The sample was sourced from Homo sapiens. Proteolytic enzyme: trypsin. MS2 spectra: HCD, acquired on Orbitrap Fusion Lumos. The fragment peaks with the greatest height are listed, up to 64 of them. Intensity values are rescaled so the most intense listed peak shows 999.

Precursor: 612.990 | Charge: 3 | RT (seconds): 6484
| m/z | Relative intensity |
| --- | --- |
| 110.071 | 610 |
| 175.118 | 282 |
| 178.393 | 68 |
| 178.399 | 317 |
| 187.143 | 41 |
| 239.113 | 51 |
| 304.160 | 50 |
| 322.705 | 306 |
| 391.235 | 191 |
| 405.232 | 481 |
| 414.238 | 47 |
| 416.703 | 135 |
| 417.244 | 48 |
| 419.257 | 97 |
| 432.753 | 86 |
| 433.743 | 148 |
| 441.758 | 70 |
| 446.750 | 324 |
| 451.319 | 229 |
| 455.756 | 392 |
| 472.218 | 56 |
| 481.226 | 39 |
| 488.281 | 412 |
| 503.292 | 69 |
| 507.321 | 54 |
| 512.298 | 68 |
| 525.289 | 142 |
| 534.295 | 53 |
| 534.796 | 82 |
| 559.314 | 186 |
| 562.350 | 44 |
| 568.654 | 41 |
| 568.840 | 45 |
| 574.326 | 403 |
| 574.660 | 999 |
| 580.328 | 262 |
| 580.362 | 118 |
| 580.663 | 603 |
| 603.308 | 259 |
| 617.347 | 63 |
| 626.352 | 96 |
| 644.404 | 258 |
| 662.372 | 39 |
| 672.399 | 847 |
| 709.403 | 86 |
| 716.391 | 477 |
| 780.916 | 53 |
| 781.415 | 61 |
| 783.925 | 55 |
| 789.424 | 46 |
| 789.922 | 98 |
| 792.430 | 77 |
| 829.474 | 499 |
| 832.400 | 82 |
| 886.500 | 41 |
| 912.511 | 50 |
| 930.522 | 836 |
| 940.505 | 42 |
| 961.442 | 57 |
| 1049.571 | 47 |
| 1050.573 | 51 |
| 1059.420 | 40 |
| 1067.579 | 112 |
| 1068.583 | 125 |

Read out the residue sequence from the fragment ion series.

Neutral precursor mass: 1835.948 Da, from m/z 612.990 at charge 3+.

y series, read from the C-terminus, beginning at water plus a proton (19.018):
y1 175.118: +156.100 = R
y2 304.160: +129.042 = E
y3 417.244: +113.084 = L/I
y4 488.281: +71.037 = A
y5 603.308: +115.027 = D
y6 716.391: +113.083 = L/I
y7 829.474: +113.083 = L/I
y8 930.522: +101.048 = T
y9 1067.579: +137.057 = H
From the end of the y ladder to the whole peptide (MH+): 769.38 = a gap (residues unknown)

That gives <769.38>HTLLDALER; these steps do not settle the rest. L = Leu or Ile.

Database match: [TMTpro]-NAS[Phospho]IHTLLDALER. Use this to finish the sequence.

769.38: [TMTpro]-NAS[Phospho]I, 769.370 by calculation
Peptide mass: 1835.947 Da (calculated).

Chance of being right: 99%
Fragment assignments: 110.071 -> immonium H, 175.118 -> y1, 239.113 -> HT internal, 304.160 -> y2, 405.232 -> b5-H3PO4 2+, 417.244 -> y3, 419.257 -> b1, 455.756 -> b6-H3PO4 2+, 488.281 -> y4, 512.298 -> b7-H3PO4 2+, 525.289 -> y9-H2O 2+, 534.295 -> y9 2+, 559.314 -> b3-H3PO4, 568.840 -> b8-H3PO4 2+, 580.328 -> p-H3PO4 3+, 603.308 -> y5, 626.352 -> b9-H3PO4 2+, 672.399 -> b4-H3PO4, 716.391 -> y6, 829.474 -> y7, 912.511 -> y8-H2O, 930.522 -> y8, 1049.571 -> y9-H2O, 1050.573 -> y9-H2O iso1, 1067.579 -> y9, 1068.583 -> y9 iso1